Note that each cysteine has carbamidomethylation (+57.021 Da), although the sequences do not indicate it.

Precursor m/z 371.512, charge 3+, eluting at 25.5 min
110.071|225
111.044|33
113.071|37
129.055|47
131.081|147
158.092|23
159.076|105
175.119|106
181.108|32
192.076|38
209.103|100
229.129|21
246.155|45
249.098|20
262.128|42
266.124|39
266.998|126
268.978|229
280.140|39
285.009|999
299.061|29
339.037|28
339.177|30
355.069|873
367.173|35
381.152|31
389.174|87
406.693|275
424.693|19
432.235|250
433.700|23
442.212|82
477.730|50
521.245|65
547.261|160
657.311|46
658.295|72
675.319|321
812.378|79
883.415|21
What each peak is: 175.119 is y1 +R | 246.155 is y2 +A | 432.235 is y3 +W | 547.261 is y4 +D | 675.319 is y5 +Q | 812.378 is y6 +H | 406.693 is y6++ | 883.415 is y7 +A | 442.212 is y7++ | 477.730 is y8++ +A | 521.245 is y9++ +S | 159.076 is b2 +AS | 158.092 is y1-NH3 | 229.129 is y2-NH3 | 657.311 is y5-H2O | 658.295 is y5-NH3 | 433.700 is y7-NH3++ | 131.081 is a2 | 181.108 is internal-AH-CO | 209.103 is internal-AH | 266.124 is internal-HQ | 280.140 is internal-AAH | 367.173 is internal-SAAH | 381.152 is internal-HQD | 110.071 is H immonium
Best candidate: ASAAHQDWAR (prob. 0.99)
Monoisotopic mass: 1111.5159 Da | From protein: Fibronectin type III domain-containing protein 11 (FNDC11, Q9BVV2) | Location: 216-225 | Species: Homo sapiens | Residues the ladder does not order: none

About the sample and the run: Taxon: Homo sapiens. Digest: trypsin. Precursor fragmentation: HCD.